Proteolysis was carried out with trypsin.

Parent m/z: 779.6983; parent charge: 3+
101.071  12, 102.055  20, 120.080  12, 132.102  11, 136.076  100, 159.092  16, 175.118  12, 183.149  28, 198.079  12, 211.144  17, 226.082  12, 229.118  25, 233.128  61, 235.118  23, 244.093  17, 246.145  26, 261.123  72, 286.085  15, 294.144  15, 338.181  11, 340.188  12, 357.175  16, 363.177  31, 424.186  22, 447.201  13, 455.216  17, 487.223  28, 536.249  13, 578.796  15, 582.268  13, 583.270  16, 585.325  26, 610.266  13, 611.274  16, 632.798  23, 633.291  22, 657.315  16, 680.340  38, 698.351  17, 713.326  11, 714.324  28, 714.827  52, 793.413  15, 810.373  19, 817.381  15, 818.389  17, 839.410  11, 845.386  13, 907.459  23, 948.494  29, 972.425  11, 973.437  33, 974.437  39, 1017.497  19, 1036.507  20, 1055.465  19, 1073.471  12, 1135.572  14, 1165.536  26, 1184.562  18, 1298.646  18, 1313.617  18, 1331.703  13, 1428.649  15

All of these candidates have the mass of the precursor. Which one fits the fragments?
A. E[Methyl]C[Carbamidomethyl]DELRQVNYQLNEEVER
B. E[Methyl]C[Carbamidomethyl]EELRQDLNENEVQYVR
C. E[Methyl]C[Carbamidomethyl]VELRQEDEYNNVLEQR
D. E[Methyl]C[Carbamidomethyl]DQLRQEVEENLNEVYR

D, which is E[Methyl]C[Carbamidomethyl]DQLRQEVEENLNEVYR. Matched b and y fragment ions: 2 for A, 5 for B, 2 for C and 11 for D.

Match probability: 0.90
Peak assignments: 175.118: y1; 338.181: y2; 680.340: y5; 793.413: y6; 907.459: y7; 1036.507: y8; 1165.536: y9; 583.270: y9(2+); 839.410: y13(2+); 1017.497: y16(2+); 1073.471: b8; 286.085: b2-H2O; 1055.465: b8-H2O; 357.175: internal-DQL; 101.071: immonium Q; 102.055: immonium E; 136.076: immonium Y